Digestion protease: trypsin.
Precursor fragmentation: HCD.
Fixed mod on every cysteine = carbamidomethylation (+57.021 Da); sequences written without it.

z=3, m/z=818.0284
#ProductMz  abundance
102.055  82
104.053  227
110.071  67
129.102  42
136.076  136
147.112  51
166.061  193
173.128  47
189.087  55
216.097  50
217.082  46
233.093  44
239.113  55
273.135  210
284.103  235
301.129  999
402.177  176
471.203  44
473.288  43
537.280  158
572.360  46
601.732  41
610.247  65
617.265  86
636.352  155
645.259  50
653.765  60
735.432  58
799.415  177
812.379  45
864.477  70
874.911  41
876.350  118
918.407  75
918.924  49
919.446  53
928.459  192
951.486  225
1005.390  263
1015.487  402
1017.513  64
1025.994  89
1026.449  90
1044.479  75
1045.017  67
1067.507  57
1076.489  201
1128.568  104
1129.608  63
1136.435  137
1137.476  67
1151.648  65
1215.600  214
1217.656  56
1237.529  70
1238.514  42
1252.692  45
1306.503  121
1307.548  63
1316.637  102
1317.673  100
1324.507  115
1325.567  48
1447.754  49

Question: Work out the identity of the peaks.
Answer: 102.055 = imm E, 104.053 = imm M, 110.071 = imm H, 129.102 = y1-H2O, 136.076 = imm Y, 147.112 = y1, 189.087 = internal TS, 216.097 = internal SQ, 217.082 = internal SE, 233.093 = internal MT, 239.113 = internal HT, 273.135 = a2, 301.129 = b2, 402.177 = b3, 471.203 = b4-H2O, 537.280 = y4, 610.247 = b11-H2O²⁺, 617.265 = b5, 636.352 = y5, 653.765 = b12-H2O²⁺, 799.415 = y6, 874.911 = y15²⁺, 876.350 = b8, 918.407 = y16²⁺, 928.459 = y7, 951.486 = y8-CH4SO, 1005.390 = b9, 1015.487 = y8, 1044.479 = y19-CH4SO²⁺, 1076.489 = y19²⁺, 1128.568 = y9, 1136.435 = b10, 1215.600 = y10, 1306.503 = b12-H2O, 1316.637 = y11, 1324.507 = b12

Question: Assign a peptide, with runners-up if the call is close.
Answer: YHTSQSGDEMTSLSEYVSRM(ox)K (99%)

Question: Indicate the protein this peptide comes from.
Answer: Heat shock protein HSP 90-beta (HSP90AB1, P08238), residues 457 to 477.